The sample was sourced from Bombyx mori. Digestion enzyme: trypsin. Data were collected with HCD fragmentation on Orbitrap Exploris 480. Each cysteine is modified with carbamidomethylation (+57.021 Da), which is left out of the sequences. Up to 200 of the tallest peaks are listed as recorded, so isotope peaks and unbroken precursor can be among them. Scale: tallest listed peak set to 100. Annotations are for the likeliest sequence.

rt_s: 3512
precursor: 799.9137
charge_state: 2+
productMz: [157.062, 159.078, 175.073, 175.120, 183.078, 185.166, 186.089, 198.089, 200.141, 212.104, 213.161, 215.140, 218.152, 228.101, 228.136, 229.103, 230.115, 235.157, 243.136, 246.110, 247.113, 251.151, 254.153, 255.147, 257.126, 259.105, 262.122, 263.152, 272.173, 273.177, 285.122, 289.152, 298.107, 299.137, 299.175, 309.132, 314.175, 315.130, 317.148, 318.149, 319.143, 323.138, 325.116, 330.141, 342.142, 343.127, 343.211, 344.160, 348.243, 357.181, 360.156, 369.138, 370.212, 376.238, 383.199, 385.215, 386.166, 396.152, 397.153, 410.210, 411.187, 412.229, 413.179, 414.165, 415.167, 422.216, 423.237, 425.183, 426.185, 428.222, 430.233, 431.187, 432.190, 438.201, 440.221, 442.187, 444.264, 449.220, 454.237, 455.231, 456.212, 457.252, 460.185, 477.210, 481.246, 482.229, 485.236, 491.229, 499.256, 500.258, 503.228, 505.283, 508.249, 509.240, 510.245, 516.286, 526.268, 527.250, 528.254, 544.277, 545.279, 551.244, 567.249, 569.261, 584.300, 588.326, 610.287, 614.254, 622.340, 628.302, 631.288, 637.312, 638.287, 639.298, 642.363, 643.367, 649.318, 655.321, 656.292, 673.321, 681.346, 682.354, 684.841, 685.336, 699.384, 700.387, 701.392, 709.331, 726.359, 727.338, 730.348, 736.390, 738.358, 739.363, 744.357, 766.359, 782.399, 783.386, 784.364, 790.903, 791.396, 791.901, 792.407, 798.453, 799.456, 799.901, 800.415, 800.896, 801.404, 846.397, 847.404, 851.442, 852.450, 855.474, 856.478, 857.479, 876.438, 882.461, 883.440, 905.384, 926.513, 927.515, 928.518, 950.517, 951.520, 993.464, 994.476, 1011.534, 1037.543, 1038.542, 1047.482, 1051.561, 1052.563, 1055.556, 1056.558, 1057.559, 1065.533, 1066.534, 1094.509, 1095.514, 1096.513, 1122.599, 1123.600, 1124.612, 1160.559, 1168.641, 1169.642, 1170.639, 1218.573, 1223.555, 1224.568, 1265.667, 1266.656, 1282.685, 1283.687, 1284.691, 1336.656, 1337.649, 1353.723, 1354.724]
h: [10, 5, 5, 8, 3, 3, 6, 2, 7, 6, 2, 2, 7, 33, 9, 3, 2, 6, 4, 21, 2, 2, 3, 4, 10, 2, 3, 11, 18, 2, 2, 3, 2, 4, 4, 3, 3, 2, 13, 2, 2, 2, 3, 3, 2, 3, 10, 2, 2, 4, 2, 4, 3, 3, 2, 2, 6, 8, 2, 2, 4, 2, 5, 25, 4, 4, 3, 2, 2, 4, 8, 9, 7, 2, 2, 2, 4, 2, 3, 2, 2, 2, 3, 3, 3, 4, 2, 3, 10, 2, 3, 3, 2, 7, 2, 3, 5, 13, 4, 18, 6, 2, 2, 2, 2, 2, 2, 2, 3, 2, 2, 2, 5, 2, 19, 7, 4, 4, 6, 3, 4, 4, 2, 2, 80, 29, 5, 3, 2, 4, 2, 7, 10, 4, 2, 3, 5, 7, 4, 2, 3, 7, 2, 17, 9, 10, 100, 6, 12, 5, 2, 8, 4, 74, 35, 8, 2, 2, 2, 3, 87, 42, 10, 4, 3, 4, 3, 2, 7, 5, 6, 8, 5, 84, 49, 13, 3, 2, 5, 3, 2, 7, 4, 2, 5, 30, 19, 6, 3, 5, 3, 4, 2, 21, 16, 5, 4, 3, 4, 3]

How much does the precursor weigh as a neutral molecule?
From (m/z − 1.00728) × 2 we get 1597.813 Da.

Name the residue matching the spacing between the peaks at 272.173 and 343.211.
The gap comes to 71.038. The residue that fits is alanine (A), residue mass 71.037.

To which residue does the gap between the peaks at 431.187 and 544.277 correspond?
The observed gap, 113.090, agrees with the residue mass of leucine or isoleucine (L/I), 113.084.

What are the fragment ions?
b2-H2O (157.062) | int SA (159.078) | b2 (175.073) | y1 (175.120) | int AN (186.089) | int NL-CO (200.141) | int SAA-H2O (212.104) | int LE-CO (215.140) | b3-H2O (228.101) | int NL (228.136) | b3-H2O M+1 (229.103) | int SAA (230.115) | int LE (243.136) | b3 (246.110) | b3 M+1 (247.113) | int VGP (254.153) | y2-NH3 (255.147) | int AAN (257.126) | y2 (272.173) | y2 M+1 (273.177) | a4 (289.152) | b4-H2O (299.137) | int ANL (299.175) | int LEA (314.175) | b4 (317.148) | b4 M+1 (318.149) | y3 (343.211) | int SAAN (344.160) | int NLE (357.181) | int AANL (370.212) | b5-H2O (413.179) | b5-NH3 (414.165) | b5-NH3 M+1 (415.167) | b5 (431.187) | y4 (444.264) | b6-H2O (526.268) | b6-NH3 (527.250) | b6-NH3 M+1 (528.254) | b6 (544.277) | b6 M+1 (545.279) | y6 (642.363) | y6 M+1 (643.367) | b7-NH3 (656.292) | b7 (673.321) | y7-NH3 (682.354) | y7 (699.384) | y7 M+1 (700.387) | y7 M+2 (701.392) | b8-NH3 (727.338) | b8 (744.357) | precursor-NH3^2+ (791.396) | y9 (855.474) | y9 M+1 (856.478) | y9 M+2 (857.479) | y10 (926.513) | y10 M+1 (927.515) | y10 M+2 (928.518) | y11-H2O (1037.543) | y11-H2O M+1 (1038.542) | y11 (1055.556) | y11 M+1 (1056.558) | y11 M+2 (1057.559) | y12 (1168.641) | y12 M+1 (1169.642) | y12 M+2 (1170.639) | y13-NH3 (1265.667) | y13 (1282.685) | y13 M+1 (1283.687) | y13 M+2 (1284.691) | y14 (1353.723) | y14 M+1 (1354.724)

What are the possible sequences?
SSAANLEAGVGPTTAPR (confident, 99%)